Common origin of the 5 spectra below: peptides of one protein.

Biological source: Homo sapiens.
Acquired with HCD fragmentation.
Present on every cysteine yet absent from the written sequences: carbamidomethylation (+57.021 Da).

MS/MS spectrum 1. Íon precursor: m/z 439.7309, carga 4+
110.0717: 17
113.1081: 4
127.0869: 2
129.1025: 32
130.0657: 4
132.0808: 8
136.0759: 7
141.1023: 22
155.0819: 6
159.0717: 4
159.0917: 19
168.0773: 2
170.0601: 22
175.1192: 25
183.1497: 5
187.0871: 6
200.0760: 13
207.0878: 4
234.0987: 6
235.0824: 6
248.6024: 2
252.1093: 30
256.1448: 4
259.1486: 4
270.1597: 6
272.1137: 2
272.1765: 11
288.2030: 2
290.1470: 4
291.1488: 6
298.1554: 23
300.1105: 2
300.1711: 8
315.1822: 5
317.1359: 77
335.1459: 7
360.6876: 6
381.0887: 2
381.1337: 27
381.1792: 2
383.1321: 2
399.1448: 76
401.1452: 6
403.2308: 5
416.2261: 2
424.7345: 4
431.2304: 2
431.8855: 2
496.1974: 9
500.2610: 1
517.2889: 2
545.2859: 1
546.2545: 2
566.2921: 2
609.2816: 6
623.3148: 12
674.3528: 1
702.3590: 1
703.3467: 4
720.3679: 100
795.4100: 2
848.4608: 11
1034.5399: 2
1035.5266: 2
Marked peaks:
175.1192: y1
290.1470: y2
403.2308: y3
566.2921: y4
623.3148: y5
720.3679: y6
360.6876: y6(2+)
848.4608: y7
424.7345: y7(2+)
1034.5399: y8
252.1093: b2
399.1448: b3
200.0760: b3(2+)
496.1974: b4
248.6024: b4(2+)
609.2816: b5
702.3590: y6-H2O
703.3467: y6-NH3
416.2261: y7-NH3(2+)
234.0987: b2-H2O
235.0824: b2-NH3
335.1459: b3-CH4SO
381.1337: b3-H2O
545.2859: b5-CH4SO
127.0869: internal-PG-CO
155.0819: internal-PG
272.1765: internal-IW-CO
300.1711: internal-IW
315.1822: internal-WK
431.2304: internal-PGYL
546.2545: internal-PGYLD
110.0717: immonium H
136.0759: immonium Y
159.0917: immonium W
Peptide candidates:
* HNM(+15.99)PLIWKPGYLDR (confidence 99%)

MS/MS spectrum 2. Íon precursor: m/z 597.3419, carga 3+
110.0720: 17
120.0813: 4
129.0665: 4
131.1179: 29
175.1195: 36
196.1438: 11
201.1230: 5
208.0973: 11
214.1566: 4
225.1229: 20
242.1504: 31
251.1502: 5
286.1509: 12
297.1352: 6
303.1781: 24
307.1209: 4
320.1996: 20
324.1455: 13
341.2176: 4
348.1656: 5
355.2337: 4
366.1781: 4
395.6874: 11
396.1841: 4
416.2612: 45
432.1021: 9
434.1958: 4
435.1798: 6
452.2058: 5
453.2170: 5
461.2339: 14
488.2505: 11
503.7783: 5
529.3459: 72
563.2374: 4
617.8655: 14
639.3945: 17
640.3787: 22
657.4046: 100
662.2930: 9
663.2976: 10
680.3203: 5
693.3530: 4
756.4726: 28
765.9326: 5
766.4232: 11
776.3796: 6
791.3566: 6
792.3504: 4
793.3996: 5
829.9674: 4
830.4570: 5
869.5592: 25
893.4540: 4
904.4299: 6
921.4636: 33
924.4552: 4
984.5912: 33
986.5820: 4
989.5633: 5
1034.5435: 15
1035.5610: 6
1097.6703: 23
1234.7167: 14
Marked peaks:
175.1195: y1
303.1781: y2
416.2612: y3
529.3459: y4
657.4046: y5
756.4726: y6
869.5592: y7
984.5912: y8
1097.6703: y9
617.8655: y10(2+)
242.1504: b2
693.3530: b5
921.4636: b7
461.2339: b7(2+)
1034.5435: b8
286.1509: y2-NH3
640.3787: y5-NH3
765.9326: y12-H2O(2+)
766.4232: y12-NH3(2+)
829.9674: y13-H2O(2+)
830.4570: y13-NH3(2+)
225.1229: b2-NH3
904.4299: b7-NH3
214.1566: a2
251.1502: internal-HL
324.1455: internal-WH
341.2176: internal-LVQ
355.2337: internal-QLI
366.1781: internal-HLD
452.2058: internal-QWH
110.0720: immonium H
Peptide candidates:
* LQQWHLDLVQLIQR (confidence 99%)

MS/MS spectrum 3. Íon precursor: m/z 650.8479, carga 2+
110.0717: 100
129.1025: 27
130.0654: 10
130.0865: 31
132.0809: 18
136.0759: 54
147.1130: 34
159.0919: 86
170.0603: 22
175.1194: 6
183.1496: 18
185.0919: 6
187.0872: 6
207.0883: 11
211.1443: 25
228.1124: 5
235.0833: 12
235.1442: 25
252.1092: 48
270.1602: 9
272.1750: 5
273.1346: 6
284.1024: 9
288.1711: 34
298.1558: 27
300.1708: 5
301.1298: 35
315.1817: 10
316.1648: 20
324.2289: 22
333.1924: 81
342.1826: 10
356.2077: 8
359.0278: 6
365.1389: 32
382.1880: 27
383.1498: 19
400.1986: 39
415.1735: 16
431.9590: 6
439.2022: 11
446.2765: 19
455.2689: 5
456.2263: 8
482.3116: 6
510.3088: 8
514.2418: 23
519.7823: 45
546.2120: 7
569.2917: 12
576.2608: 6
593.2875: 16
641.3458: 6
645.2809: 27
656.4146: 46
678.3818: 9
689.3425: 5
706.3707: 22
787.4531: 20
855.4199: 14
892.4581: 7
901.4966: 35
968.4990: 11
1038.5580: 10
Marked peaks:
147.1130: y1
333.1924: y2
446.2765: y3
656.4146: y5
787.4531: y6
901.4966: y7
1038.5580: y8
519.7823: y8(2+)
400.1986: b3
514.2418: b4
645.2809: b5
855.4199: b7
968.4990: b8
129.1025: y1-H2O
130.0865: y1-NH3
315.1817: y2-H2O
316.1648: y2-NH3
382.1880: b3-H2O
235.1442: a2
183.1496: internal-PL-CO
211.1443: internal-PL
252.1092: internal-HN
272.1750: internal-IW-CO
273.1346: internal-YH-CO
300.1708: internal-IW
301.1298: internal-YH
324.2289: internal-PLI
342.1826: internal-MPL
383.1498: internal-HNM
415.1735: internal-YHN
455.2689: internal-MPLI
456.2263: internal-NMPL
510.3088: internal-PLIW
546.2120: internal-YHNM
110.0717: immonium H
136.0759: immonium Y
159.0919: immonium W
Peptide candidates:
* VYHNMPLIWK (confidence 99%)

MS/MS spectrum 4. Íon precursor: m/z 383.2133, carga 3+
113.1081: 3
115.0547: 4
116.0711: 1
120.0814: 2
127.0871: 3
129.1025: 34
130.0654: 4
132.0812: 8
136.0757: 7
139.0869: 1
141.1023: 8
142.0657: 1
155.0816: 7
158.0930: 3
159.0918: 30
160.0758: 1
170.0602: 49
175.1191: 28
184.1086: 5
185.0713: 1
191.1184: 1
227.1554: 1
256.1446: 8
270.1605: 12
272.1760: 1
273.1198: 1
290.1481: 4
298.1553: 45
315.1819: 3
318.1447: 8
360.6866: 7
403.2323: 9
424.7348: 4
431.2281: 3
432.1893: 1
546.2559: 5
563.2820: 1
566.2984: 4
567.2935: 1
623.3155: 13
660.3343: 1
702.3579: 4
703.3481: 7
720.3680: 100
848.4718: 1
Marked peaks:
175.1191: y1
290.1481: y2
403.2323: y3
566.2984: y4
623.3155: y5
720.3680: y6
360.6866: y6(2+)
848.4718: y7
424.7348: y7(2+)
158.0930: y1-NH3
273.1198: y2-NH3
702.3579: y6-H2O
703.3481: y6-NH3
272.1760: a2
127.0871: internal-PG-CO
155.0816: internal-PG
315.1819: internal-WK
318.1447: internal-PGY
431.2281: internal-PGYL
546.2559: internal-PGYLD
136.0757: immonium Y
159.0918: immonium W
Peptide candidates:
* IWKPGYLDR (confidence 99%)

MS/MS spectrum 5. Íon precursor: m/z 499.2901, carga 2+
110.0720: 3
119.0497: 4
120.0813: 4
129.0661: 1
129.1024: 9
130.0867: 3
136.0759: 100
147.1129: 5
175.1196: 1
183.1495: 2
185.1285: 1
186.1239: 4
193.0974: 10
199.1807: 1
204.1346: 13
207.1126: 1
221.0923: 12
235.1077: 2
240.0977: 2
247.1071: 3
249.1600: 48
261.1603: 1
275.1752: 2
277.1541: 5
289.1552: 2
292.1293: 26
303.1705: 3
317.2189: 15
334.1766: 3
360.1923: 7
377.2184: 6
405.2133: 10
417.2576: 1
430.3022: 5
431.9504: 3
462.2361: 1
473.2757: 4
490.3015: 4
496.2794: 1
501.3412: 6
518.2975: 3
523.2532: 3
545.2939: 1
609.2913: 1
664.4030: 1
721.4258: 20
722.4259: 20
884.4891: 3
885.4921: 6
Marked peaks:
147.1129: y1
204.1346: y2
317.2189: y3
430.3022: y4
501.3412: y5
664.4030: y6
721.4258: y7
884.4891: y8
277.1541: b2
334.1766: b3
129.1024: y1-H2O
130.0867: y1-NH3
186.1239: y2-H2O
249.1600: a2
185.1285: internal-AL
193.0974: internal-YG-CO
207.1126: internal-YA-CO
221.0923: internal-YG
235.1077: internal-YA
292.1293: internal-GYA
405.2133: internal-GYAL
136.0759: immonium Y
Peptide candidates:
* LYGYALLGK (confidence 99%)

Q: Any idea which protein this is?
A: Small ribosomal subunit protein mS27 (MRPS27, Q92552).

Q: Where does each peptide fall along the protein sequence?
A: LYGYALLGK (225-233), VYHNMPLIWK (243-252), HNMPLIWKPGYLDR (245-258), IWKPGYLDR (250-258), LQQWHLDLVQLIQR (379-392).

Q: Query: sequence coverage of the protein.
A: 39 of its 414 residues (9%).